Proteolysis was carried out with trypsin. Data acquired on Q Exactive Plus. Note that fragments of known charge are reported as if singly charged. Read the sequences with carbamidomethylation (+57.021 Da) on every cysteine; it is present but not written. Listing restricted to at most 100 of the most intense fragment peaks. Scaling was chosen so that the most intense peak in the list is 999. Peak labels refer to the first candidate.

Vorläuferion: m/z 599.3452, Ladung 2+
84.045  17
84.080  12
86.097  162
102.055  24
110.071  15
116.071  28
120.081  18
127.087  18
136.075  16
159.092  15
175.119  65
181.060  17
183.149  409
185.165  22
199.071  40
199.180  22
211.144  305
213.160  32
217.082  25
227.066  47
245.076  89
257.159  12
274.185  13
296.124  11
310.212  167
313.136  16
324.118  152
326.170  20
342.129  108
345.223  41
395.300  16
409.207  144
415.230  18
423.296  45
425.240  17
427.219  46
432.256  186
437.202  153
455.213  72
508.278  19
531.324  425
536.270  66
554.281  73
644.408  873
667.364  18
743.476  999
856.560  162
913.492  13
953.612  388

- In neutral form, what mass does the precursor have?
  1196.676 Da, from (m/z − 1.00728) × 2.

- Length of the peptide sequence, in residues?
  The peptide is 11 residues long.

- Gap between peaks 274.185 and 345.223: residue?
  For a gap of 71.038, the match is alanine (A), with residue mass 71.037.

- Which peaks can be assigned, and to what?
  {"immonium E-H2O": 84.045, "immonium L/I": 86.097, "a1+": 102.055, "y1+": 175.119, "int PI-CO": 183.149, "int IV-CO": 185.165, "int PI": 211.144, "int IV": 213.160, "a2+": 217.082, "b2-H2O+": 227.066, "b2+": 245.076, "y2-NH3+": 257.159, "y2+": 274.185, "int PIV": 310.212, "b3-H2O+": 324.118, "int DPI": 326.170, "b3+": 342.129, "y3+": 345.223, "y4-NH3+": 415.230, "int PIVI": 423.296, "int DPIV": 425.240, "a4+": 427.219, "y4+": 432.256, "b4-H2O+": 437.202, "b4+": 455.213, "y5+": 531.324, "b5-H2O+": 536.270, "b5+": 554.281, "y6+": 644.408, "b6+": 667.364, "y7+": 743.476, "y8+": 856.560, "y9+": 953.612}

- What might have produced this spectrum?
  EDPIVIVSAVR (99%)

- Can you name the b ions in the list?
  b2, b3, b4, b5 and b6.